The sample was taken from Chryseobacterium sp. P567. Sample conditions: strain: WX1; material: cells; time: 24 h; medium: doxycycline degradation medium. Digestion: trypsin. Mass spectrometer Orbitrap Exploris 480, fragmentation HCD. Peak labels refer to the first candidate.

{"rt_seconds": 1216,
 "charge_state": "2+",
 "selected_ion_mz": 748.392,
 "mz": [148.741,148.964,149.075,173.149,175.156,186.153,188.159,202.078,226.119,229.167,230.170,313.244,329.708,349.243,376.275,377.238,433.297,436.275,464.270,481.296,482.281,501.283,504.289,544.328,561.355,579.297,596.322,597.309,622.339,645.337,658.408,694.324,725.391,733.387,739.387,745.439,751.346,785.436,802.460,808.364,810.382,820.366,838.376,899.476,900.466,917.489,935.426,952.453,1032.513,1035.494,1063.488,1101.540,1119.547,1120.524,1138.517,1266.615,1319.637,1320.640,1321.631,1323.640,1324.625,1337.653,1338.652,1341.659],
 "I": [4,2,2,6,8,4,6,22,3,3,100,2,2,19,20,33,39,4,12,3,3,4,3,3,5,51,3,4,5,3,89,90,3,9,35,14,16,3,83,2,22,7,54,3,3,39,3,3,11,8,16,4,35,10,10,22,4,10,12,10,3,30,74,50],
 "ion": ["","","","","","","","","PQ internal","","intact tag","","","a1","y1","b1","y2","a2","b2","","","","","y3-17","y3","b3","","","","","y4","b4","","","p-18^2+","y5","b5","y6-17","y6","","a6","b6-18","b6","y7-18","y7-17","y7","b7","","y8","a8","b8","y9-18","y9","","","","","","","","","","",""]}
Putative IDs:
1) (tmt)-FSDDGSPQGK(tmt) - 99%
Elemental formula: C59[13C]8H104N14[15N]2O22
Theoretical neutral mass: 1494.7720 Da
Intensity explained: 71%
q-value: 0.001